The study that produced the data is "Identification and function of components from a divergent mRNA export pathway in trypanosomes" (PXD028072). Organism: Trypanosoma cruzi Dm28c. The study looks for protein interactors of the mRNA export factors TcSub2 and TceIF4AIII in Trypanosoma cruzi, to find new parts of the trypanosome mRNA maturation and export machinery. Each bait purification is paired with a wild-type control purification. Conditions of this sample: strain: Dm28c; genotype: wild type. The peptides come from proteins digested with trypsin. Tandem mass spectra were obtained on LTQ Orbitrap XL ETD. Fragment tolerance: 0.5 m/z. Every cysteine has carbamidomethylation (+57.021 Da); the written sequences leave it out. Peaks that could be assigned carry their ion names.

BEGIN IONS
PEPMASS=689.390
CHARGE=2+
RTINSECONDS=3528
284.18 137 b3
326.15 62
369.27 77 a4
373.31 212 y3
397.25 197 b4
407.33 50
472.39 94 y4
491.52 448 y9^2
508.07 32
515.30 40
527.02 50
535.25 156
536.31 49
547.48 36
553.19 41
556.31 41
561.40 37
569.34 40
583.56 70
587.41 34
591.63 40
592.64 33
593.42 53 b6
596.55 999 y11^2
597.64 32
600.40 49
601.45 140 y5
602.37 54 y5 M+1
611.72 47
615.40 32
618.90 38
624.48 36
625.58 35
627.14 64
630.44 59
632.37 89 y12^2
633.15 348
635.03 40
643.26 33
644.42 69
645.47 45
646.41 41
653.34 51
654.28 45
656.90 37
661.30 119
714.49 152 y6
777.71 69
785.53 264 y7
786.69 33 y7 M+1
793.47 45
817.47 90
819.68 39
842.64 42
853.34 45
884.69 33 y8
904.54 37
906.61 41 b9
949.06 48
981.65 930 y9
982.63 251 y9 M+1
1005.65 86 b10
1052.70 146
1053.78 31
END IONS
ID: DAPLPVALEVPTR - 0.99
Share of listed intensity explained: 62%
Bonds covered: 10 of 12
Source protein: Metaxin glutathione S-transferase domain-containing protein (TCDM_04207, V5BLW0)
Position in protein: 13-25
Precursor neutral mass: 1376.765 Da
Residues the ladder does not order: P11-R13